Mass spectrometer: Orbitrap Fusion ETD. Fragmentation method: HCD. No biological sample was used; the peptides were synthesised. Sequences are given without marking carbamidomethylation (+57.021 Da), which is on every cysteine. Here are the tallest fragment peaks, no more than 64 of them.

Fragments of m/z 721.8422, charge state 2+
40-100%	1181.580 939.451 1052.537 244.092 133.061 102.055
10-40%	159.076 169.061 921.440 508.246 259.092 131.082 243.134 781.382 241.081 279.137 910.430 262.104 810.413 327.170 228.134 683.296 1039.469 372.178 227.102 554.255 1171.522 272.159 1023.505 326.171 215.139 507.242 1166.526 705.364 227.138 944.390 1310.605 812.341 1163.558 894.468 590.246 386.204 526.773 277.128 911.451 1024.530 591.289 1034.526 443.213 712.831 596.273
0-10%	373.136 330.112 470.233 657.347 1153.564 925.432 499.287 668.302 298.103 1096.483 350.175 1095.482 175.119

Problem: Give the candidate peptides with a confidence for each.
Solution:
  SALNLSHSELEEGG [0.99]

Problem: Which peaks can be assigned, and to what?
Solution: E immonium = 102.055; a2 = 131.082; y2 = 133.061; b2 = 159.076; internal-EL-CO = 215.139; internal-LN = 228.134; internal-EE-H2O = 241.081; internal-EL = 243.134; y3-H2O = 244.092; internal-EE = 259.092; y3 = 262.104; b3 = 272.159; internal-ELE = 372.178; y4-H2O = 373.136; b4 = 386.204; b9++ = 470.233; b5 = 499.287; b10++ = 526.773; b11++ = 591.289; b7-H2O = 705.364; prec-H2O++ = 712.831; b8 = 810.413; a9 = 911.451; b9-H2O = 921.440; b9 = 939.451; y9 = 944.390; a10 = 1024.530; b10-H2O = 1034.526; y10-H2O = 1039.469; b10 = 1052.537; b11-H2O = 1163.558; y11 = 1171.522; b11 = 1181.580

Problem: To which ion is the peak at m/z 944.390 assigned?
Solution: m/z 944.390: y9, the last 9 residues (SHSELEEGG), charge 1+.